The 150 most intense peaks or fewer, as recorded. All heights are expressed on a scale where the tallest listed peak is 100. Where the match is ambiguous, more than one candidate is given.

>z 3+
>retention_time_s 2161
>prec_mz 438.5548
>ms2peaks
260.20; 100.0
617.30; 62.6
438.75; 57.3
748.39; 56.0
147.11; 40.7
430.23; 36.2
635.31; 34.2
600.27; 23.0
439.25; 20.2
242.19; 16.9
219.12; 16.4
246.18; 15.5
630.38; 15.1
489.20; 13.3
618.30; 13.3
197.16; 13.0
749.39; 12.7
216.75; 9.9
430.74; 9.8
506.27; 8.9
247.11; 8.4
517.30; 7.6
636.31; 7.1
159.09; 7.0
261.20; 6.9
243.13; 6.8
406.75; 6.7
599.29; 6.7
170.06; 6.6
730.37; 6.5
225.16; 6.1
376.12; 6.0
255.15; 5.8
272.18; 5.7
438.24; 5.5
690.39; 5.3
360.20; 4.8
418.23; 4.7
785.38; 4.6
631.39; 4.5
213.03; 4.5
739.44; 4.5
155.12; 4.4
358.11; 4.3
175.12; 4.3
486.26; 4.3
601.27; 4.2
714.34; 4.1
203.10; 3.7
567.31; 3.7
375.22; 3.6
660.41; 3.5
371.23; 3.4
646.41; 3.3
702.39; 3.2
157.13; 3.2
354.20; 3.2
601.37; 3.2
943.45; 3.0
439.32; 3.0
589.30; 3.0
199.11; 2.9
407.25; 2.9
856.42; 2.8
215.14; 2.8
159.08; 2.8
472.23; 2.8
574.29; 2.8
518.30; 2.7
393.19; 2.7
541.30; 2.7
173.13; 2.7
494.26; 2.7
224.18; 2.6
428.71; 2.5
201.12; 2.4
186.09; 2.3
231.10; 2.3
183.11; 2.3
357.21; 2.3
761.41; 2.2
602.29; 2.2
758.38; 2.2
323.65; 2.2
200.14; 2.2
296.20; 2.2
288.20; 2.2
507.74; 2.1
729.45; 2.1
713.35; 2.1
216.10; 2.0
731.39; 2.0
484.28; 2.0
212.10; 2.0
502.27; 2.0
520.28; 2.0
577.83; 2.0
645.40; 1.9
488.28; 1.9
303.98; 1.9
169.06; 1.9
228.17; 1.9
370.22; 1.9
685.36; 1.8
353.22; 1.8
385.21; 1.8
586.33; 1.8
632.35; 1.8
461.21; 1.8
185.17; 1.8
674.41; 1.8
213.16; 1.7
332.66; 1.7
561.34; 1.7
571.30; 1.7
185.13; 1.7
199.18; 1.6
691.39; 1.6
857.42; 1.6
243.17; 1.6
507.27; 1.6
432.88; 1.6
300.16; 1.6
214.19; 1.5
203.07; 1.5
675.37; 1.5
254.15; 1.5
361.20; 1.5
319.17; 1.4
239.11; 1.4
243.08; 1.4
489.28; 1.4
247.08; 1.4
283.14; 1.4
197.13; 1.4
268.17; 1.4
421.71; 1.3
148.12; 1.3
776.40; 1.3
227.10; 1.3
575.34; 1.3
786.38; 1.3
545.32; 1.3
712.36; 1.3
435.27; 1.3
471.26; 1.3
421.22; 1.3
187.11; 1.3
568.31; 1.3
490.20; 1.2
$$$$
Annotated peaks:
147.11 → y_1 +K
246.18 → y_2 +V
484.28 → y_4 +HT
300.16 → y_5++ +D
714.34 → y_6 +D
785.38 → y_7 +A
393.19 → y_7++
856.42 → y_8 +A
428.71 → y_8++
943.45 → y_9 +S
472.23 → y_9++
507.74 → y_10++ +A
228.17 → y_2-H2O
272.18 → a_2
432.88 → precursor-NH3+++
159.09 → W immonium
148.12 → y_1 13C
786.38 → y_7 13C
857.42 → y_8 13C
First choice: WLASAADDHTVK 0.90
Modifications: none
Calculated mass: 1312.6412 Da
Precursor mass error: +1.1 ppm
Bond coverage: 9 of 11
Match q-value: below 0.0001
Species: Bos taurus
Observed mass: 1312.643 Da
Order not fixed by the main ion series: W1-L2, H9-T10

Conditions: organism=Bos taurus. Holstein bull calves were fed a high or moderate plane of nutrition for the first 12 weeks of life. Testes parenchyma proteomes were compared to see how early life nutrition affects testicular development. Sample details: material: testes parenchyma. The sample was digested using trypsin. The measurements used Q Exactive as the mass spectrometer and HCD for fragmentation.